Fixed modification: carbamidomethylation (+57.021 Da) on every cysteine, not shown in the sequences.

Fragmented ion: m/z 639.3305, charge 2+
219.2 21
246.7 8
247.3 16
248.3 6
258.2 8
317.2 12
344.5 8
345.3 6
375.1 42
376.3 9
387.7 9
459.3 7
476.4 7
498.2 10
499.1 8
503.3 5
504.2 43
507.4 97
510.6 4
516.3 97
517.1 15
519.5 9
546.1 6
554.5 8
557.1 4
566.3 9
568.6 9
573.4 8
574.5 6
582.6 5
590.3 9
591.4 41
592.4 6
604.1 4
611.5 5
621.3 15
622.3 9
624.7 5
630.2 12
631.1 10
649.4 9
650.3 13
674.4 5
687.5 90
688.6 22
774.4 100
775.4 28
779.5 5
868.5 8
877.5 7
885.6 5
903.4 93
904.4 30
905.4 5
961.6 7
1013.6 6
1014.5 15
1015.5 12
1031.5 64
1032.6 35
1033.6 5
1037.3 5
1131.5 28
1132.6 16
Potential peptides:
1) FVQESPSWAVK, 99%
Modified residues: none | Matched intensity: 76% | Bond coverage: 8 of 10 | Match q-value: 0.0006 | Observed mass: 1276.646 Da | Order not fixed by the main ion series: F1-V2, A9-V10
Fragment ions: [(219.2, "a2"), (247.3, "b2"), (317.2, "y3"), (375.1, "b3"), (387.7, "y7^2+"), (476.4, "a4"), (503.3, "y4"), (504.2, "b4"), (507.4, "y9-H2O^2+"), (516.3, "y9^2+"), (573.4, "b5-H2O or y5-NH3"), (590.3, "y5"), (591.4, "b5"), (592.4, "b5 isotope"), (630.2, "precursor-H2O^2+"), (687.5, "y6"), (688.6, "y6 isotope"), (774.4, "y7"), (885.6, "y8-H2O"), (903.4, "y8"), (904.4, "y8 isotope"), (961.6, "b8"), (1013.6, "y9-H2O"), (1014.5, "b9-H2O or y9-NH3"), (1031.5, "y9"), (1032.6, "y9 isotope"), (1131.5, "b10"), (1132.6, "b10 isotope")]

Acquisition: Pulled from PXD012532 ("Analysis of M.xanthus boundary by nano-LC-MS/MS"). Material from Myxococcus xanthus DK 1622 was analysed. Sample details: strain: DK1622; material: colony cells from interaction zone; medium: CTT agar (1.5%); pairing: wild type with wild type (non-boundary); genotype: wild type. Protease used: trypsin. The instrument was LTQ Orbitrap Velos, and the fragmentation method was CID. Fragment tolerance: 0.5 m/z.